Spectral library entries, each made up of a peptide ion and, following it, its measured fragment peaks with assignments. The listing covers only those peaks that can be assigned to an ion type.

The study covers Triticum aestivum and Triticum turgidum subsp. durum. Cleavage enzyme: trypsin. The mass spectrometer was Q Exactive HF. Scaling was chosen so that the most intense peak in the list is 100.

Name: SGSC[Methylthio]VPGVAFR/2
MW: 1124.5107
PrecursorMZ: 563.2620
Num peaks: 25
145.060 5 b(2)
155.081 5 internal PG
175.119 5 y(1)
204.098 1 a(3)
209.041 2 internal SC[Methylthio]-CO
214.082 9 b(3)-H2O
232.092 7 b(3)
237.035 2 internal SC[Methylthio]
254.149 6 internal VPG
305.160 2 y(2)-NH3
325.186 5 internal PGVA
353.093 2 a(4)
363.078 6 b(4)-H2O
376.196 2 y(3)-NH3
381.088 2 b(4)
393.223 3 y(3)
462.145 1 b(5)-H2O
472.253 2 internal PGVAF
492.292 2 y(4)
549.312 7 y(5)
629.339 6 y(6)-NH3
646.364 100 y(6)
745.432 7 y(7)
894.428 7 y(8)
981.462 2 y(9)
Chance of being right: 99%

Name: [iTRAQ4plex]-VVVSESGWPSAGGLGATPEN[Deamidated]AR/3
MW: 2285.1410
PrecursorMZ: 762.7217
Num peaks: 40
145.109 13 intact tag
157.096 4 internal PS-CO
159.091 54 imm(W)
167.081 9 internal PS-H2O
175.118 13 y(1)
185.091 10 internal PS
216.184 3 a(1)
229.129 4 y(2)-NH3
238.118 10 internal PSA-H2O
244.107 3 internal GW
244.177 12 b(1)
246.155 100 y(2)
256.128 4 internal PSA
313.148 3 internal PSAG
343.169 4 y(3)-H2O
343.247 25 b(2)
344.152 5 y(3)-NH3
361.183 13 y(3)
414.317 5 a(3)
442.313 35 b(3)
483.253 5 internal PSAGGL
511.335 5 b(4)-H2O
529.348 8 b(4)
587.277 19 y(5)
640.377 10 b(5)-H2O
658.382 20 b(5)
688.320 14 y(6)
727.408 8 b(6)-H2O
745.416 13 b(6)
759.366 11 y(7)
784.429 43 b(7)-H2O
802.438 58 b(7)
816.380 56 y(8)
960.525 37 a(8)
986.483 12 y(10)
988.516 17 b(8)
1043.514 37 y(11)
1114.556 7 y(12)
1201.571 22 y(13)
1298.623 34 y(14)
Chance of being right: 99%